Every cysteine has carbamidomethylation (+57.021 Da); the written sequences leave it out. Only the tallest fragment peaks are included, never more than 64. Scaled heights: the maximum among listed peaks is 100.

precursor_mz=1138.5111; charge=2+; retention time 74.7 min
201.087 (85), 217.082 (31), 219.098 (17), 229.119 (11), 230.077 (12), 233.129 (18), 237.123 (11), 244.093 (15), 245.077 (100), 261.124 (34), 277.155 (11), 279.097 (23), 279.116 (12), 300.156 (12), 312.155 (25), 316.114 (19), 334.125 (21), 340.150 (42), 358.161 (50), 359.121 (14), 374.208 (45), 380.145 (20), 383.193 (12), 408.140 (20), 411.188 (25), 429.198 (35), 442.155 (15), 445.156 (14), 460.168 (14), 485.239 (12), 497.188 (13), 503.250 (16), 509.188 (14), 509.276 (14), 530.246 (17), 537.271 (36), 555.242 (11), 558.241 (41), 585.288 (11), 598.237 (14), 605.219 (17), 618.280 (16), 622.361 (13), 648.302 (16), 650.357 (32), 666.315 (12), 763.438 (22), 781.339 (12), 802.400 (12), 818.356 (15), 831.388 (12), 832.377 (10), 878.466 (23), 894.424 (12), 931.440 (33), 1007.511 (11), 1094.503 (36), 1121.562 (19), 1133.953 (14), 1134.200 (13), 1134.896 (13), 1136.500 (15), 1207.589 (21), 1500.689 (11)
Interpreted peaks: 201.087 is y_2-H2O, 217.082 is a_2, 219.098 is y_2, 229.119 is int. DL, 230.077 is int. DN, 233.129 is int. PY-CO, 244.093 is int. NE, 245.077 is b_2, 261.124 is int. PY, 277.155 is int. YL, 279.097 is int. YD, 300.156 is int. DLA, 316.114 is y_3-H2O, 334.125 is y_3, 340.150 is b_3-H2O, 358.161 is b_3, 359.121 is int. DNE, 374.208 is int. PYL, 380.145 is int. TYD, 408.140 is int. YDE, 411.188 is b_4-H2O, 429.198 is b_4, 460.168 is int. DNET, 497.188 is y_4, 503.250 is int. EPYL, 509.188 is int. ETYD, 530.246 is a_5, 537.271 is int. PYLY, 558.241 is b_5, 598.237 is y_5, 650.357 is int. PYLYL, 763.438 is int. PYLYLL, 818.356 is b_7, 931.440 is b_8, 1094.503 is b_9, 1207.589 is b_10
Top hit: EDLAEPYLYLLDNETYDEA 99%
Theoretical neutral mass: 2275.0056 Da
Error: +0.9 ppm
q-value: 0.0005
Protein match: Uncharacterized protein ssl0461 (ssl0461, P73882)
Location: 65-83
Taxon: Synechocystis sp.
Residues whose order the peaks leave open: E1-D2, P6-Y7, L11-E14, E18-A19

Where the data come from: Species of origin: Synechocystis sp. PCC 6803 substr. GT-I. Proteolytic enzyme: trypsin. Acquisition details: instrument Q Exactive HF, fragmentation HCD.